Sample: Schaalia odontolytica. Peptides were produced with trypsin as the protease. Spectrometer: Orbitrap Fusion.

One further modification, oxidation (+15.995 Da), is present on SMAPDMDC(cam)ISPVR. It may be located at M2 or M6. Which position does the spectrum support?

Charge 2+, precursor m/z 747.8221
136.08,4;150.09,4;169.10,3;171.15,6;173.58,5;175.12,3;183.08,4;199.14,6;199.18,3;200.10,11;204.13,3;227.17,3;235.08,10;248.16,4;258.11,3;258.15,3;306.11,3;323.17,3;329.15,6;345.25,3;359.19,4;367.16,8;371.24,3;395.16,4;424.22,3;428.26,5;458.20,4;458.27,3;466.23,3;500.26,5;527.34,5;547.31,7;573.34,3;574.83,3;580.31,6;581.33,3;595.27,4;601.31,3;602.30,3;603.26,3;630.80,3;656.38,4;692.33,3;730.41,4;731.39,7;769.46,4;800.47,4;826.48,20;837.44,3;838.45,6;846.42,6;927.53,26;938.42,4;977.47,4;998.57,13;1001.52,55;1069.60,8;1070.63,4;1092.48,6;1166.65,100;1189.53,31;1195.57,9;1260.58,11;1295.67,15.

The modification sits at M2, so the peptide is SM(ox)APDMDC(cam)ISPVR. There is a fit between b2+ at 235.08, y10+ at 1189.53 and y11+ at 1260.58 and M2, and none between b2+ at 235.08, y10+ at 1189.53 and y11+ at 1260.58 and M6.

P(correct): 0.99
Peak annotations: 175.12 is y1+ | 235.08 is b2+ | 306.11 is b3+ | 371.24 is y3+ | 458.27 is y4+ | 595.27 is y10++ | 630.80 is y11++ | 731.39 is y6+ | 846.42 is y7+ | 1092.48 is y9+ | 1189.53 is y10+ | 1260.58 is y11+